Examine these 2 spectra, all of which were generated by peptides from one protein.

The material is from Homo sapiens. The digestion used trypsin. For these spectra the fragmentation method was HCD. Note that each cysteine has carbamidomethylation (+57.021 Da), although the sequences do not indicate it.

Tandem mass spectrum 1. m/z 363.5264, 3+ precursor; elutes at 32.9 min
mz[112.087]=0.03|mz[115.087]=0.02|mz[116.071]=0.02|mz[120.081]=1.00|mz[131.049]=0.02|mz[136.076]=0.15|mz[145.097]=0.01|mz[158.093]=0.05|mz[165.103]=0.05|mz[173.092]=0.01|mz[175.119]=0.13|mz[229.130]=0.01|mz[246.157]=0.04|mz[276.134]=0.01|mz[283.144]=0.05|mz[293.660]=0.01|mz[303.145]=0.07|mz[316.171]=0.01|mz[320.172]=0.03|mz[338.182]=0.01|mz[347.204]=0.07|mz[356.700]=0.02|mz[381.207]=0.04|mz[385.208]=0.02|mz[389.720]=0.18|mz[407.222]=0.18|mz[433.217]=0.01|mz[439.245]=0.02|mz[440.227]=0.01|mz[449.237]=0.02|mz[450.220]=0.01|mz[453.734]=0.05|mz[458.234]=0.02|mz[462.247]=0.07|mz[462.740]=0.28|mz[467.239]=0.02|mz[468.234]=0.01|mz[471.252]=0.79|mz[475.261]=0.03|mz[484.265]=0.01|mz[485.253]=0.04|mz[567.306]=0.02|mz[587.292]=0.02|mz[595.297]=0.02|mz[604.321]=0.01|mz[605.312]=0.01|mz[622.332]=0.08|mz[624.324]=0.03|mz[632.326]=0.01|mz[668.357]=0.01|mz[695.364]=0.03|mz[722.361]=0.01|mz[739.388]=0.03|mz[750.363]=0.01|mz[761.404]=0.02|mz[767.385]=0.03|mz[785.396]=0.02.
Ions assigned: Imm-R-NH3 at 112.09 | Imm-F at 120.08 | Imm-Y at 136.08 | internal-TA-CO at 145.10 | y1-NH3 at 158.09 | internal-TA at 173.09 | y1 at 175.12 | b2 at 276.13 | b5-H2O 2+ at 293.66 | y2-H2O at 320.17 | y2 at 338.18 | y5 2+ at 356.70 | y6 2+ at 407.22 | y7-H2O 2+ at 462.25 | y7-NH3 2+ at 462.74 | y3-H2O at 467.24 | y7 2+ at 471.25 | y3 at 485.25 | b5-NH3 at 587.29 | b5 at 604.32 | y4-NH3 at 624.32 | y5-NH3 at 695.36
Candidate: FQTARFYR, 99%

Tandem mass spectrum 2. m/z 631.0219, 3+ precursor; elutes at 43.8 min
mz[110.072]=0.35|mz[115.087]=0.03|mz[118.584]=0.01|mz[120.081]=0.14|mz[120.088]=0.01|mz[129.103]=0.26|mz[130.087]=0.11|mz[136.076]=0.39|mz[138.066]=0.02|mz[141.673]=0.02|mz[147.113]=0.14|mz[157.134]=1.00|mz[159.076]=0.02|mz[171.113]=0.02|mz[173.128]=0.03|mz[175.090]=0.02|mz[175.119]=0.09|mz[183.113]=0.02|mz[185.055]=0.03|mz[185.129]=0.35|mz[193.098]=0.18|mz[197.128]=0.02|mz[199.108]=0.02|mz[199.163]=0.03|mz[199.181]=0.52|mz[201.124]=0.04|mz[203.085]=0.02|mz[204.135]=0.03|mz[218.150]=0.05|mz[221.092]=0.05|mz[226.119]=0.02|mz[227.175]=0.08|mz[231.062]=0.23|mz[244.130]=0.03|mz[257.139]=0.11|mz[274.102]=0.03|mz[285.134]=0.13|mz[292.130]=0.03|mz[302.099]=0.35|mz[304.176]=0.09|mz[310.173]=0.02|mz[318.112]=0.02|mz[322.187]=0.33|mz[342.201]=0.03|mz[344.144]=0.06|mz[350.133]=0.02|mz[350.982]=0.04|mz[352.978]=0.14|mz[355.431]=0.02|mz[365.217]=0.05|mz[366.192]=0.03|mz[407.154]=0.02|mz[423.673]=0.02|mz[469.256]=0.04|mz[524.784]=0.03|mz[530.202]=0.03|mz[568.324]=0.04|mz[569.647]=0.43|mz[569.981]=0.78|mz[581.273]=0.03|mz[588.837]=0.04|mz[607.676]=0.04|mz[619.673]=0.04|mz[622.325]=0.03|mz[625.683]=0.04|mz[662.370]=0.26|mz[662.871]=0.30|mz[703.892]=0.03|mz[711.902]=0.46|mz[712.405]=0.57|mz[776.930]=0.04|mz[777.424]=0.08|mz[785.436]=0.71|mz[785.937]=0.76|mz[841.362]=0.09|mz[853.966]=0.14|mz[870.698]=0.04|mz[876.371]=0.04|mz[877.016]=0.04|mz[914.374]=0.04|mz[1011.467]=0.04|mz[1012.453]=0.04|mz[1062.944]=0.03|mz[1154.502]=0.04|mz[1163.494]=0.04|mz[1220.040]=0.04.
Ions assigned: Imm-H at 110.07 | Imm-F at 120.08 | a2 at 157.13 | y1 at 175.12 | b2 at 185.13 | b3-H2O at 304.18 | b3 at 322.19 | b4 at 469.26 | y9 2+ at 524.78 | b5 at 568.32 | y14 3+ at 569.65 | y14 3+ iso1 at 569.98 | y10 2+ at 588.84 | y5 at 622.33 | y11 2+ at 662.37 | y11 2+ iso1 at 662.87 | y12 2+ at 711.90 | y12 2+ iso1 at 712.41 | y13-NH3 2+ at 776.93 | y13 2+ at 785.44 | y13 2+ iso1 at 785.94 | y14 2+ at 853.97
Candidate: ALHFVFKVGNRFQTAR, 99%

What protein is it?
Glyoxalase domain-containing protein 4 (GLOD4, Q9HC38).

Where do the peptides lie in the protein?
ALHFVFKVGNRFQTAR (6-21), FQTARFYR (17-24).

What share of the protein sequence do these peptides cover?
The coverage comes to 19 of 313 residues, or 6%.